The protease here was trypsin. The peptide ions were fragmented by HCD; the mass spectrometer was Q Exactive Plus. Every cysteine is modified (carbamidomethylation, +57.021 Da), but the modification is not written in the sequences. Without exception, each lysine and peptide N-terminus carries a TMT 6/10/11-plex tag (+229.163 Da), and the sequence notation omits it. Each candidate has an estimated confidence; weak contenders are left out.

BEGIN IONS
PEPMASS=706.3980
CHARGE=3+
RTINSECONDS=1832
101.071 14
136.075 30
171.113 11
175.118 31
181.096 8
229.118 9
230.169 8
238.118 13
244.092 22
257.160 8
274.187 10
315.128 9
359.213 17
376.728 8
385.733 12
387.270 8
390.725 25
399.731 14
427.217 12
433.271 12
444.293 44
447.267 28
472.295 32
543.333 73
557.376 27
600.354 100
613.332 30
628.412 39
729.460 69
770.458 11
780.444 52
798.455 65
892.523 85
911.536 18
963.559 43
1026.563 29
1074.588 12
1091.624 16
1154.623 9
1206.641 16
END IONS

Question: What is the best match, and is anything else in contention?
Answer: ELAGPTLDQAYTALGLVR [0.99]

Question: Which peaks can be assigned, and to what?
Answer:
y1 175.118
y2 274.187
y3 387.270
y4 444.293
y5 557.376
y6 628.412
y7 729.460
y8 892.523
y9 963.559
y10 1091.624
y11 1206.641
b1 359.213
b2 472.295
b3 543.333
b4 600.354
b6 798.455
b7 911.536
b8 1026.563
b9 1154.623
y2-NH3 257.160
y10-NH3 1074.588
b6-H2O 780.444
a6 770.458
LG internal 171.113
LD internal 229.118
DQ internal 244.092
DQA internal 315.128
PTLD internal 427.217
Q immonium 101.071
Y immonium 136.075
intact tag 230.169

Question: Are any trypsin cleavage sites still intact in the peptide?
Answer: Zero.

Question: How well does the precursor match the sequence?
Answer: -0.4 ppm, based on a calculated m/z of 706.3983.